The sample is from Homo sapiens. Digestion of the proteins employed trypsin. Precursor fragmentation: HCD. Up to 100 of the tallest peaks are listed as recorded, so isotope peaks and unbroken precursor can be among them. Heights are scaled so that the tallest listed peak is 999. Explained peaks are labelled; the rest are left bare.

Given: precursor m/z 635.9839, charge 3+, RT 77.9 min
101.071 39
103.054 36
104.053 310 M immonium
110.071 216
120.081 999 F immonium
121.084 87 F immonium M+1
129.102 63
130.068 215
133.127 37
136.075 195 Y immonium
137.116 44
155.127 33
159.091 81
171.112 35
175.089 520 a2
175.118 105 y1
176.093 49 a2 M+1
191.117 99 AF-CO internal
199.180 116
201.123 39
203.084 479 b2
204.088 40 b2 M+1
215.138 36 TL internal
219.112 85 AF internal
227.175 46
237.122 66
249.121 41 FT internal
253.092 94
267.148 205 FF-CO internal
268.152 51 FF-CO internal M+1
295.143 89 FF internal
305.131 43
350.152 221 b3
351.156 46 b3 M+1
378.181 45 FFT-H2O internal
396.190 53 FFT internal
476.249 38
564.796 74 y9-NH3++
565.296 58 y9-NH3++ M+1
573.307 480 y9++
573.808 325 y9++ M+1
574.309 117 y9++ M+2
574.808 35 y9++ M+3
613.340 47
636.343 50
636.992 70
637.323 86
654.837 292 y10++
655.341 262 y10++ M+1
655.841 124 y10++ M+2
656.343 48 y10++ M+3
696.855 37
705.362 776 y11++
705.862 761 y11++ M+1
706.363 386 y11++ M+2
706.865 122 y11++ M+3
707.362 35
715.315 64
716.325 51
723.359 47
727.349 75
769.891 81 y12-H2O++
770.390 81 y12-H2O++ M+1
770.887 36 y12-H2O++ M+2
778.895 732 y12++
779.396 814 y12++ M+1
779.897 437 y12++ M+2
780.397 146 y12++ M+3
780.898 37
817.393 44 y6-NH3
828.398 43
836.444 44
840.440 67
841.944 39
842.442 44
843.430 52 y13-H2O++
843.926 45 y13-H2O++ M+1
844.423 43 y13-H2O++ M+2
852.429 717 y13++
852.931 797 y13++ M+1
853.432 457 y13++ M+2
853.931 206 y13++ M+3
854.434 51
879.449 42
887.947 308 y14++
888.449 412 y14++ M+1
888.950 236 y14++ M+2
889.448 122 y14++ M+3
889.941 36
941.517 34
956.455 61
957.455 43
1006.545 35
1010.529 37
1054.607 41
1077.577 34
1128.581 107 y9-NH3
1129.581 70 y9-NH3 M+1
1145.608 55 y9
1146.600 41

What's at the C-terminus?
R (arginine).

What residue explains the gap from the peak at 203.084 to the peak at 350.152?
The gap equals 147.068 and corresponds to phenylalanine (F), which has a residue mass of 147.068.

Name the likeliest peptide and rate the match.
1) MAFFTYPTLTEIC[Carbamidomethyl]RR - high

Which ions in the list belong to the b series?
b2 and b3.

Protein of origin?
Importin-11 (IPO11, Q9UI26), residues 354 to 368.

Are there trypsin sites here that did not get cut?
1 found, after R14.